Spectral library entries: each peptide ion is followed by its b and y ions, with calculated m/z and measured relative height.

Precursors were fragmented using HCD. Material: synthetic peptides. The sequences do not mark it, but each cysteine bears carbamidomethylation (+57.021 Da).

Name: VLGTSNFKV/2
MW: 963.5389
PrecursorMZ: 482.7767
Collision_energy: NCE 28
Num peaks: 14
118.086 16 y1
213.160 240 b2
246.181 60 y2
270.181 18 b3
393.250 30 y3
424.237 46 b8^2+
433.243 33 y8^2+
507.293 17 y4
594.325 58 y5
695.372 49 y6
719.372 6 b7
752.394 999 y7
847.467 27 b8
865.478 238 y8

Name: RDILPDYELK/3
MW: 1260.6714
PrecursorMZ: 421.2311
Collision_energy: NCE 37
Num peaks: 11
147.113 175 y1
260.197 175 y2
272.135 999 b2
382.695 18 y6^2+
385.219 581 b3
389.239 35 y3
498.303 157 b4
552.303 77 y4
667.330 80 y5
710.383 22 b6
764.383 76 y6

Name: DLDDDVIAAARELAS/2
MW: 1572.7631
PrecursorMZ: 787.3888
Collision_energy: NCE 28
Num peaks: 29
106.050 25 y1
177.087 121 y2
229.118 266 b2
290.171 16 y3
344.145 167 b3
419.214 14 y4
459.172 153 b4
574.199 414 b5
575.315 194 y5
578.286 61 b11^2+
642.807 162 b12^2+
646.352 349 y6
673.268 559 b6
717.389 499 y7
734.868 29 b14^2+
786.352 151 b7
788.426 999 y8
857.389 91 b8
901.510 884 y9
928.426 56 b9
999.463 28 b10
1000.579 140 y10
1115.605 89 y11
1155.564 55 b11
1230.632 67 y12
1284.607 176 b12
1345.659 93 y13
1397.691 91 b13
1468.728 7 b14

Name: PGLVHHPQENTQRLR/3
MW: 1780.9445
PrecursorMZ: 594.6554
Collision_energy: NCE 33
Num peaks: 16
155.081 244 b2
175.119 83 y1
268.166 405 b3
367.234 106 b4
394.230 63 y6^2+
504.293 138 b5
522.781 22 y8^2+
571.307 999 y9^2+
639.837 846 y10^2+
641.352 135 b6
708.366 826 y11^2+
747.882 23 b13^2+
757.900 326 y12^2+
814.442 106 y13^2+
842.953 287 y14^2+
1141.607 65 y9

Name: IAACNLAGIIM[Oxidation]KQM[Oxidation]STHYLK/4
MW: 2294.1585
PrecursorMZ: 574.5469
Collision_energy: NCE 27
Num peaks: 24
147.113 192 y1
185.128 387 b2
260.197 50 y2
471.241 106 y11^3+
527.942 124 y13^3+
530.239 503 b5
551.621 150 y14^3+
576.298 107 y9^2+
627.330 60 y16^3+
643.323 231 b6
649.815 168 y10^2+
680.674 151 y17^3+
704.353 283 y18^3+
706.357 540 y11^2+
728.032 107 y19^3+
748.399 181 y6
762.899 175 y12^2+
771.382 79 b8
791.410 999 y13^2+
826.929 593 y14^2+
883.471 77 y15^2+
884.466 62 b9
940.492 183 y16^2+
1020.507 51 y17^2+

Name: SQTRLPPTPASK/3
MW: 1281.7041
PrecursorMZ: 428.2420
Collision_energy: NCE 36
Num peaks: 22
147.113 206 y1
201.621 107 y4^2+
216.098 179 b2
234.145 639 y2
237.127 160 b4^2+
293.669 63 b5^2+
300.671 34 y6^2+
305.182 204 y3
317.146 15 b3
342.195 148 b6^2+
349.198 69 y7^2+
390.722 14 b7^2+
402.235 999 y4
473.247 886 b4
503.282 122 y5
534.314 72 y10^2+
586.331 697 b5
600.335 270 y6
683.383 27 b6
697.388 115 y7
810.472 9 y8
881.484 12 b8

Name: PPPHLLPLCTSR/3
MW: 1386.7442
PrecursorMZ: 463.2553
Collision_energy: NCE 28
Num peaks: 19
175.119 47 y1
195.113 24 b2
215.116 63 b4^2+
262.151 25 y2
271.658 551 b5^2+
328.200 266 b6^2+
363.199 66 y3
367.187 808 y6^2+
376.726 90 b7^2+
423.729 78 y7^2+
429.224 365 b4
523.229 378 y4
542.309 402 b5
597.327 43 y10^2+
636.313 122 y5
645.853 158 y11^2+
655.393 295 b6
733.366 999 y6
846.450 42 y7

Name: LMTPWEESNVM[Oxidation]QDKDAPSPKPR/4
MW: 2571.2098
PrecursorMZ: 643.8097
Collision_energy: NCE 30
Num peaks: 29
175.119 104 y1
245.132 591 b2
249.163 70 y4^2+
341.206 91 y6^2+
346.180 266 b3
376.724 187 y7^2+
462.566 45 y12^3+
497.319 138 y4
498.285 52 y9^2+
555.799 47 y10^2+
562.614 67 y15^3+
584.352 65 y5
605.628 92 y16^3+
619.828 40 y11^2+
629.312 65 b5
648.642 145 y17^3+
681.404 191 y6
693.346 216 y12^2+
710.669 150 y18^3+
742.880 53 y13^2+
743.020 999 y19^3+
752.441 76 y7
776.702 454 y20^3+
799.901 49 y14^2+
843.417 152 y15^2+
867.468 74 y8
907.939 141 y16^2+
972.460 253 y17^2+
1065.500 151 y18^2+

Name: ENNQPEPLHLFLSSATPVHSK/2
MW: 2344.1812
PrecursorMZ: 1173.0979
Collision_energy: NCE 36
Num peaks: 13
234.145 290 y2
244.093 334 b2
358.136 96 b3
371.204 999 y3
486.194 106 b4
567.325 606 y5
668.373 164 y6
739.410 105 y7
1059.485 137 b9
1172.569 181 b10
1173.626 363 y11
1319.638 153 b11
1633.906 133 y15

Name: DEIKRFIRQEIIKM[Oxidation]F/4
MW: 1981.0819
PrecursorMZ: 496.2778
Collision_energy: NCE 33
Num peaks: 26
166.086 999 y1
245.077 478 b2
277.654 13 y4^2+
313.122 256 y2
321.682 55 b5^2+
353.542 14 b8^3+
396.228 15 b9^3+
441.217 95 y3
476.937 76 b11^3+
499.618 69 y11^3+
514.631 29 b12^3+
529.809 25 b8^2+
540.797 18 y8^2+
542.317 305 y12^3+
554.301 72 y4
557.330 88 b13^3+
580.011 585 y13^3+
597.339 29 y9^2+
606.342 50 b14^3+
623.026 111 y14^3+
658.359 154 b10^2+
667.385 20 y5
670.873 16 y10^2+
714.902 223 b11^2+
771.444 297 b12^2+
835.491 147 b13^2+

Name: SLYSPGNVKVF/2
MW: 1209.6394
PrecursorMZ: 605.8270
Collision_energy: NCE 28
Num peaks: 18
166.086 126 y1
201.123 642 b2
265.155 125 y2
364.187 334 b3
380.721 758 y7^2+
393.250 246 y3
424.237 116 y8^2+
451.219 149 b4
492.318 41 y4
505.769 56 y9^2+
562.311 9 y10^2+
663.382 90 y6
760.435 999 y7
818.404 62 b8
847.467 503 y8
946.499 21 b9
1010.531 382 y9
1045.568 40 b10

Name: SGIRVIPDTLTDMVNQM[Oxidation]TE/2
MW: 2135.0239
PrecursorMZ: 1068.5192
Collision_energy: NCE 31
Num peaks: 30
148.060 17 y1
249.108 81 y2
396.144 216 y3
414.246 117 b4
470.267 27 b9^2+
513.314 147 b5
524.202 73 y4
526.809 36 b10^2+
577.332 24 b11^2+
626.398 999 b6
634.846 137 b12^2+
638.245 122 y5
700.366 56 b13^2+
723.451 25 b7
737.313 29 y6
749.900 15 b14^2+
806.922 15 b15^2+
838.478 332 b8
868.354 23 y7
870.951 97 b16^2+
939.526 113 b9
944.469 22 b17^2+
1052.610 146 b10
1153.658 104 b11
1268.684 442 b12
1399.725 207 b13
1498.793 324 b14
1510.640 37 y13
1612.836 156 b15
1740.895 67 b16